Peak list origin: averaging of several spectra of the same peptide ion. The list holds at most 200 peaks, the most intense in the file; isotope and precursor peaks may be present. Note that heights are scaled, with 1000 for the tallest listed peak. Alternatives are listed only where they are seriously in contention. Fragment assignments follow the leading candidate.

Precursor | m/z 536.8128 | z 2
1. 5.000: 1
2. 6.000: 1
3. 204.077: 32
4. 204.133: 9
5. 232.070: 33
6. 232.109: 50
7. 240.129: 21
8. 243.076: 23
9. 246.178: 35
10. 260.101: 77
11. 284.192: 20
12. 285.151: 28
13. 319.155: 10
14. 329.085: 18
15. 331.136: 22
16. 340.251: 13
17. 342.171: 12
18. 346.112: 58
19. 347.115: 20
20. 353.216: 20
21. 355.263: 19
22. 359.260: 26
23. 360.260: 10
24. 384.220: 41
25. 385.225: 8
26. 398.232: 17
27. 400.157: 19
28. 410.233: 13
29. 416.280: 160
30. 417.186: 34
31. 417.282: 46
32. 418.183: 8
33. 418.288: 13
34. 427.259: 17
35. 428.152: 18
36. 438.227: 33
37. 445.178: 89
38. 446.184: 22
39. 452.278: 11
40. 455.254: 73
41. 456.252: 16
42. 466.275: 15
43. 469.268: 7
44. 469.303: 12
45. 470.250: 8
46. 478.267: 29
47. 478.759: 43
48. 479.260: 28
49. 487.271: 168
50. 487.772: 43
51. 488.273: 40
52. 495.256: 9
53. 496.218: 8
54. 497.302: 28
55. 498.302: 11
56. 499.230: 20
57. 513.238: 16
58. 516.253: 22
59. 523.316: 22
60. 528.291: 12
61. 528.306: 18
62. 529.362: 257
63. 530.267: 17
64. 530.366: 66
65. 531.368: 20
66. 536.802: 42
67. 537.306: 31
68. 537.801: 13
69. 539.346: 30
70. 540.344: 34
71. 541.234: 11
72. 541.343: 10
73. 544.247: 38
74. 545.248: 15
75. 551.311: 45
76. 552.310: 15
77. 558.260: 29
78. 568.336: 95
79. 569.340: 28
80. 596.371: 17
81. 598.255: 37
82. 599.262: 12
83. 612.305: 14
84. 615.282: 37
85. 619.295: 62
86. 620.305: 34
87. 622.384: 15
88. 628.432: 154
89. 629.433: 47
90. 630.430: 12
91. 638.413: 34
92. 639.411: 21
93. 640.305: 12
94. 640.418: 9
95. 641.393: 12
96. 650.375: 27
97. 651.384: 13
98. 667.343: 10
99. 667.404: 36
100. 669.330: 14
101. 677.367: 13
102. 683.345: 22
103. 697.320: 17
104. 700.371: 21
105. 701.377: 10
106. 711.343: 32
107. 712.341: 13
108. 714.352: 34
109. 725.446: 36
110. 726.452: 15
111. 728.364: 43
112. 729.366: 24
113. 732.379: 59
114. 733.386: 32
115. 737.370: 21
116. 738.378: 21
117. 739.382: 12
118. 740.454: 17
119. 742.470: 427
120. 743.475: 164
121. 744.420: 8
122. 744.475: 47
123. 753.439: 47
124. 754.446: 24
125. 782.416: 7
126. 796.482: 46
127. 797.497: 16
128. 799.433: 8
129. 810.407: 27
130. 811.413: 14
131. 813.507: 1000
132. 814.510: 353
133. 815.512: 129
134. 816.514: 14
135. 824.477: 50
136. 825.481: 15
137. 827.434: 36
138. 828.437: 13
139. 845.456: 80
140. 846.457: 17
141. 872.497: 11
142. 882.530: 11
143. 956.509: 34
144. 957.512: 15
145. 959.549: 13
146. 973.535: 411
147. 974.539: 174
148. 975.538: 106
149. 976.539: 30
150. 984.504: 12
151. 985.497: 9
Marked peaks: 246.178 y2+, 359.260 y3+, 416.280 y4+, 529.362 y5+, 628.432 y6+, 742.470 y7+, 813.507 y8+, 973.535 y9+, 487.271 y9++, 260.101 b2+, 331.136 b3+, 445.178 b4+, 544.247 b5+, 714.352 b7+, 827.434 b8+, 725.446 y7-NH3+, 796.482 y8-NH3+, 956.509 y9-NH3+, 478.759 y9-NH3++, 428.152 b4-NH3+, 640.305 b6-NH3+, 697.320 b7-NH3+, 810.407 b8-NH3+, 232.109 a2+, 417.186 a4+, 516.253 a5+, 799.433 a8+, 528.291 precursor-NH3++, 536.802 precursor++, 204.077 int. C[Carbamidomethyl]A-CO, 232.070 int. C[Carbamidomethyl]A, 284.192 int. LGL, 285.151 int. ANV, 346.112 int. C[Carbamidomethyl]AN, 384.220 int. NVLG, 398.232 int. ANVL, 347.115 int. C[Carbamidomethyl]AN 13C, 360.260 y3+ 13C, 385.225 int. NVLG 13C, 417.282 y4+ 13C, 418.183 a4+ 13C, 418.288 y4+ 13C2, 446.184 b4+ 13C, 479.260 y9-NH3++ 13C, 487.772 y9++ 13C, 488.273 y9++ 13C2, 530.366 y5+ 13C, 531.368 y5+ 13C2, 537.306 precursor++ 13C, 537.801 precursor++ 13C2, 545.248 b5+ 13C, 629.433 y6+ 13C, 630.430 y6+ 13C2, 726.452 y7-NH3+ 13C, 743.475 y7+ 13C, 744.475 y7+ 13C2, 797.497 y8-NH3+ 13C, 811.413 b8-NH3+ 13C, 814.510 y8+ 13C, 815.512 y8+ 13C2, 816.514 y8+ 13C3, 828.437 b8+ 13C, 957.512 y9-NH3+ 13C, 974.539 y9+ 13C, 975.538 y9+ 13C2, 976.539 y9+ 13C3
Sequence: VC[Carbamidomethyl]ANVLGLVK
Probability: 99%
Close rivals: none
Mods: carbamidomethylation on C2; Molecular formula: C47H85N13O13S; Matched intensity: 73%; Bonds covered: 8 of 9; Stretches of unproven order: V9-K10

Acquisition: Species: Zea mays. Acquired with CID fragmentation.